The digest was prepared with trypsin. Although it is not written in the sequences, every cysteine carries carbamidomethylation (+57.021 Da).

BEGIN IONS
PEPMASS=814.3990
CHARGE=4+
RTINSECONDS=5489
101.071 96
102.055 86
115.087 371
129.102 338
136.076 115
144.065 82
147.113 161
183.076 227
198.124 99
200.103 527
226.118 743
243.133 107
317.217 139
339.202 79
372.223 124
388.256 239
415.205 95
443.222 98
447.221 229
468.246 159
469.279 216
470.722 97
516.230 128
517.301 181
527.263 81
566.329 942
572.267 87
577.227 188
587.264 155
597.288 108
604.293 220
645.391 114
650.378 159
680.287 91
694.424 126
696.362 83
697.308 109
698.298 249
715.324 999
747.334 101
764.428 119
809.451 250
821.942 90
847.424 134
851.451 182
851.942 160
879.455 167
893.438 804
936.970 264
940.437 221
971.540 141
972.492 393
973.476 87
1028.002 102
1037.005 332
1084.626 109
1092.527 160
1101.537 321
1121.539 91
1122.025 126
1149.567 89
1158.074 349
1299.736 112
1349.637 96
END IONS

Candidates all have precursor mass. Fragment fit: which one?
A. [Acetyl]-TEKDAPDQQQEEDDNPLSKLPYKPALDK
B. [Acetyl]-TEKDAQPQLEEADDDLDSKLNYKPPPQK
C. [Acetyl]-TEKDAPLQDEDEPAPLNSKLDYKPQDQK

Candidate B, [Acetyl]-TEKDAQPQLEEADDDLDSKLNYKPPPQK. A count of matched b and y ions gives 4 for A, 25 for B and 4 for C.

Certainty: confident
Matched peaks: 147.113: y1 +K | 372.223: y3 +PQ | 469.279: y4 +P | 566.329: y5 +P | 694.424: y6 +K | 971.540: y8 +NY | 1084.626: y9 +L | 1299.736: y11 +SK | 650.378: y11²⁺ | 764.428: y13²⁺ +LD | 821.942: y14²⁺ +D | 879.455: y15²⁺ +D | 936.970: y16²⁺ +D | 972.492: y17²⁺ +A | 1037.005: y18²⁺ +E | 1101.537: y19²⁺ +E | 1158.074: y20²⁺ +L | 847.424: y22³⁺ +PQ | 144.065: b1 +[Acetyl]-T | 516.230: b4 +EKD | 587.264: b5 +A | 715.324: b6 +Q | 940.437: b8 +PQ | 470.722: b8²⁺ | 527.263: b9²⁺ +L | 129.102: y1-H2O | 339.202: y6-NH3²⁺ | 1028.002: y18-H2O²⁺ | 1092.527: y19-H2O²⁺ | 1149.567: y20-NH3²⁺ | 697.308: b6-H2O | 698.298: b6-NH3 | 198.124: internal QP-CO | 200.103: internal AQ | 226.118: internal QP | 243.133: internal LE | 443.222: internal KDAQ | 468.246: internal PQLE | 597.288: internal PQLEE | 101.071: Q immonium | 102.055: E immonium | 136.076: Y immonium